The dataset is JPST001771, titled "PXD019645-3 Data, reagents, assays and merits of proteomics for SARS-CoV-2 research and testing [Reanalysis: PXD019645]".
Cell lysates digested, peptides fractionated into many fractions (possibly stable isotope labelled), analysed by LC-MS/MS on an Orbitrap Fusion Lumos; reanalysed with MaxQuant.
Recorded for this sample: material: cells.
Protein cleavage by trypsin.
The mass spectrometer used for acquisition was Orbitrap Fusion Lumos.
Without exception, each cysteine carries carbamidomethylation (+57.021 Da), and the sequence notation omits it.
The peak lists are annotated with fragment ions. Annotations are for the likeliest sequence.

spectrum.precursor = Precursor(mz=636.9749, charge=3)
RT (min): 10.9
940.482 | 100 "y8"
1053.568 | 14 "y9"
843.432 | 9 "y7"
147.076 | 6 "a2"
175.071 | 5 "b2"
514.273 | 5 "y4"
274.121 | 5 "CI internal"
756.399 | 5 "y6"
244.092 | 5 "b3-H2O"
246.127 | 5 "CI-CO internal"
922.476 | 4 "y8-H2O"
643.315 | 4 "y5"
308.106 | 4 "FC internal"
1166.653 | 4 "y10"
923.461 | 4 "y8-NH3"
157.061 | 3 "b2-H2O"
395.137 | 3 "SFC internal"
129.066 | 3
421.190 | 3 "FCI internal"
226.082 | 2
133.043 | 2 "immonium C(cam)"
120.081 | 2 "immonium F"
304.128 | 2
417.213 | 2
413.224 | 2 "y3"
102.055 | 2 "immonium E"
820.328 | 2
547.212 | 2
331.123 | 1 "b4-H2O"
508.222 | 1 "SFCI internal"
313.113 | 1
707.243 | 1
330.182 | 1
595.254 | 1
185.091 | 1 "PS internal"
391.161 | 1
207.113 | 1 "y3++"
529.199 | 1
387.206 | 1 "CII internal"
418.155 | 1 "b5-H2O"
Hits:
- SSSSSFCIIPSLETHTR (0.99)
Theoretical neutral mass: 1907.9047 Da
Mass error: -1.0 ppm
Explained intensity: 91%
Residues whose order the peaks leave open: S3-C7, H15-R17